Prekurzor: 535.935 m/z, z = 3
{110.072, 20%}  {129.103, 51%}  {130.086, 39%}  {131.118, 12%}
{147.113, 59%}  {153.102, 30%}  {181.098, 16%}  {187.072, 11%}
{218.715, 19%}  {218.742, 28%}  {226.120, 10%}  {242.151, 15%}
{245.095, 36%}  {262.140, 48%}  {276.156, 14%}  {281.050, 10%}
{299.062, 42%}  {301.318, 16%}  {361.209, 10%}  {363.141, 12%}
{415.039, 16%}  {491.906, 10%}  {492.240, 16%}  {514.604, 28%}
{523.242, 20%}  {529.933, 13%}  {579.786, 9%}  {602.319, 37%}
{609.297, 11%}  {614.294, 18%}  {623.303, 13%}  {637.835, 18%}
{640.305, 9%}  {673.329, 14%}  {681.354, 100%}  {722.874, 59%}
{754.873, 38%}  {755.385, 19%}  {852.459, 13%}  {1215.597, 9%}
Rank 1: PM(ox)SAPSRSSGALSVDK
ID confidence: 98%
Theoretical neutral mass: 1604.7828 Da
Taxon: Mus musculus
Measured neutral mass: 1604.783 Da
Order not fixed by the main ion series: P5-A11
Explained peaks:
| m/z | ion |
|---|---|
| 129.10 | y1-H2O |
| 130.09 | y1-NH3 |
| 147.11 | y1 |
| 181.10 | b2-CH4SO |
| 242.15 | internal GAL |
| 245.10 | b2 |
| 262.14 | y2 |
| 361.21 | y3 |
| 514.60 | parent-CH4SO³⁺ |
| 523.24 | b11²⁺ |
| 529.93 | parent-H2O³⁺ |
| 579.79 | b12²⁺ |
| 602.32 | y12²⁺ |
| 614.29 | b13-H2O²⁺ |
| 623.30 | b13²⁺ |
| 637.84 | y13²⁺ |
| 681.35 | y14²⁺ |
| 722.87 | y15-CH4SO²⁺ |
| 754.87 | y15²⁺ |

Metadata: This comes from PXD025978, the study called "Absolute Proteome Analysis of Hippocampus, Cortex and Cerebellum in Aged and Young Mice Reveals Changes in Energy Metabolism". In terms of species, the sample is from Mus musculus. Conditions of this sample: strain: C57BL/10J; extract: SDS lysate, MED FASP LysC and trypsin digest. Enzymatic digestion was performed using trypsin. Fragment spectra were generated by HCD and measured on Q Exactive HF.